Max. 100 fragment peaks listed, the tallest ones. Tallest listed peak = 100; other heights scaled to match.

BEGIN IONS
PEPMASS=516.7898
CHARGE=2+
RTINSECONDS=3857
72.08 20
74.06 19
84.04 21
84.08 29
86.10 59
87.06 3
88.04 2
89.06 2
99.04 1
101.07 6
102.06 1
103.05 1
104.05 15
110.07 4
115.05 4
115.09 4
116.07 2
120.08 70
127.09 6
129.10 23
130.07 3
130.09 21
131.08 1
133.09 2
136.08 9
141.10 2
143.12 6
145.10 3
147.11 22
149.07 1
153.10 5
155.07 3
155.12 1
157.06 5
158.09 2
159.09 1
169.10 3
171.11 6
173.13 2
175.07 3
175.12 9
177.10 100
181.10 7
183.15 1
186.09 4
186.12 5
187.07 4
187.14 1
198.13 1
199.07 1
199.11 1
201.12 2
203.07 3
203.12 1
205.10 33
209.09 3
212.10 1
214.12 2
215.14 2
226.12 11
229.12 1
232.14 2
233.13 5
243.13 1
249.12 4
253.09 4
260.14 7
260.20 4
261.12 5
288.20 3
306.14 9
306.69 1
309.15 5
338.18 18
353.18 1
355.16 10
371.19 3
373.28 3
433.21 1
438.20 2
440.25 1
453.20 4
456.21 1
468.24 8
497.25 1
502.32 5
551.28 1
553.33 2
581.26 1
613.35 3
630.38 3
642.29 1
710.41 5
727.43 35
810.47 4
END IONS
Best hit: GFTPQELLK
Confidence in the match: very high
Monoisotopic mass: 1031.5651 Da
Explained intensity: 71%
Organism: Priestia megaterium
Measured neutral mass: 1031.565 Da
Order not fixed by the main ion series: G1-F2
Fragment ions: a2 at 177.10, imm. F at 120.08, imm. L/I at 86.10, y6 at 727.43, b2 at 205.10, imm. K-NH3 at 84.08, y1-H2O at 129.10, y1 at 147.11, y1-NH3 at 130.09, imm. E-H2O at 84.04, imm. T at 74.06, int. PQ at 226.12, int. PQE at 355.16, b3 at 306.14, int. PQEL at 468.24, int. TP-H2O at 181.10, int. TP-CO at 171.11, imm. Q at 101.07, y6-NH3 at 710.41, y4 at 502.32, int. FT at 249.12, y7-H2O at 810.47, y2 at 260.20, y5-NH3 at 613.35, y3 at 373.28, y5 at 630.38, int. QEL at 371.19, int. EL-CO at 215.14, int. TP at 199.11, y5-H2O²⁺ at 306.69, int. QEL-H2O at 353.18, int. PQ-CO at 198.13, int. EL at 243.13, imm. E at 102.06

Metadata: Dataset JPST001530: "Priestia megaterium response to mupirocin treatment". The sample under study is from Priestia megaterium NBRC 15308 = ATCC 14581. Conditions of this sample: strain: NBRC 15308 (ATCC 14581). Digestion of the proteins employed trypsin. Instrument of acquisition: Q Exactive.